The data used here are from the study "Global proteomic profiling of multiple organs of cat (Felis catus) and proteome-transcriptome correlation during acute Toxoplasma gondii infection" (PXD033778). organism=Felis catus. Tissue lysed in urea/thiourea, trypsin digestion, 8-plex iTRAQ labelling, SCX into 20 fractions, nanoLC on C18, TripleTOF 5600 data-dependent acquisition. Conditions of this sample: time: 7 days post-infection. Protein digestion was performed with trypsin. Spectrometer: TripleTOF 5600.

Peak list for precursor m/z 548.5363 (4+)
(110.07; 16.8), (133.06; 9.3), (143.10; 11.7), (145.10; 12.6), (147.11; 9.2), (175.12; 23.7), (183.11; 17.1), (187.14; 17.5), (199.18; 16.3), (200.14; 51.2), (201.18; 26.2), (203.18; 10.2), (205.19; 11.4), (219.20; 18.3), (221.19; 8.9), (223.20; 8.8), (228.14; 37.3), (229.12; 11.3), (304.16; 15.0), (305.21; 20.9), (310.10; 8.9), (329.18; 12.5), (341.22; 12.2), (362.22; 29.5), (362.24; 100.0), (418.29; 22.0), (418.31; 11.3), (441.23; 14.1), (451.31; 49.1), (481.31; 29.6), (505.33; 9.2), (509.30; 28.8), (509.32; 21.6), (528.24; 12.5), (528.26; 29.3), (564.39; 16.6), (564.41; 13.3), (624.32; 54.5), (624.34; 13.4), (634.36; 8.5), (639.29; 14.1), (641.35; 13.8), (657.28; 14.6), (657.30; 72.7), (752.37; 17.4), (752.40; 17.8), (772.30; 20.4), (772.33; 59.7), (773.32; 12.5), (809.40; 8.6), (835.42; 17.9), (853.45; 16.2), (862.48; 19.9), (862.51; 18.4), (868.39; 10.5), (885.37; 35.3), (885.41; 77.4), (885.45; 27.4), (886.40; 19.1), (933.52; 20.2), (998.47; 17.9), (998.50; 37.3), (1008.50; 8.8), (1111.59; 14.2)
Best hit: [iTRAQ8plex]-GFDQTINLILDESHER
Reliability: 0.99
Calculated mass: 2190.1224 Da | Share of listed intensity explained: 48% | Backbone bonds with an ion: 14 of 15 | Protein match: U6 snRNA-associated Sm-like protein LSm8 (LSM8, A0ABI7W4E7) | Position in protein: 29-44 | Taxon: Felis catus | Precursor neutral mass: 2190.116 Da | Residues whose order the peaks leave open: I6-N7
Fragment ions: 175.12: y1 | 304.16: y2 | 441.23: y3 | 528.26: y4 | 657.30: y5 | 772.33: y6 | 885.41: y7 | 998.50: y8 | 1111.59: y9 | 362.24: b1 | 509.32: b2 | 624.32: b3 | 752.40: b4 | 853.45: b5 | 639.29: y5-H2O | 868.39: y7-NH3 | 835.42: b5-H2O | 481.31: a2 | 228.14: int IN | 341.22: int INL | 110.07: immonium H